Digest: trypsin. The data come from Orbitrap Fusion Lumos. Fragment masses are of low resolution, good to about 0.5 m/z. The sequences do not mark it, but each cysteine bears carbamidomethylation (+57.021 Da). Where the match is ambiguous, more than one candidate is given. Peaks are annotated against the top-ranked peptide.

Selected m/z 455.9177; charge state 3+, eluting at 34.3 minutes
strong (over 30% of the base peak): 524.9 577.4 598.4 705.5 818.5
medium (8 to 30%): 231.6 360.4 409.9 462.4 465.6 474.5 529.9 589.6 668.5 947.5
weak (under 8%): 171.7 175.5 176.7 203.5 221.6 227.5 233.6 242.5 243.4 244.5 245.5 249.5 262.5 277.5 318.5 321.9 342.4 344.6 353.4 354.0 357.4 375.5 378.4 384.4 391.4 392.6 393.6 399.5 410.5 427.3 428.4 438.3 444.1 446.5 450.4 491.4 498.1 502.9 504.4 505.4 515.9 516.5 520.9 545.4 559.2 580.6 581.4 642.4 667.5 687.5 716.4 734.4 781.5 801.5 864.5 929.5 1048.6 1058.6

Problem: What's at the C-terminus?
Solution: Arginine [R].

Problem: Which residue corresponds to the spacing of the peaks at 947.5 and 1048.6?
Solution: Observed 101.1, residue mass 101.0, matched to threonine (T).

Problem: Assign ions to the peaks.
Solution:
* 462.4 = y4
* 231.6 = y4(2+)
* 577.4 = y5
* 705.5 = y6
* 353.4 = y6(2+)
* 818.5 = y7
* 409.9 = y7(2+)
* 947.5 = y8
* 474.5 = y8(2+)
* 1048.6 = y9
* 524.9 = y9(2+)
* 598.4 = y10(2+)
* 559.2 = y5-18
* 929.5 = y8-18
* 465.6 = y8-18(2+)
* 589.6 = y10-18(2+)

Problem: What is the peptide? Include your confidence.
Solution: GLFTELKDSISR [high]

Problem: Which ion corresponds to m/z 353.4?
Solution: It is y6(2+) at m/z 353.4: the last 6 residues (KDSISR), charge 2+.

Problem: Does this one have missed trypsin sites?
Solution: 1 missed: after K7.

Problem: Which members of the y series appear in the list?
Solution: y4, y5, y6, y7, y8, y9 and y10.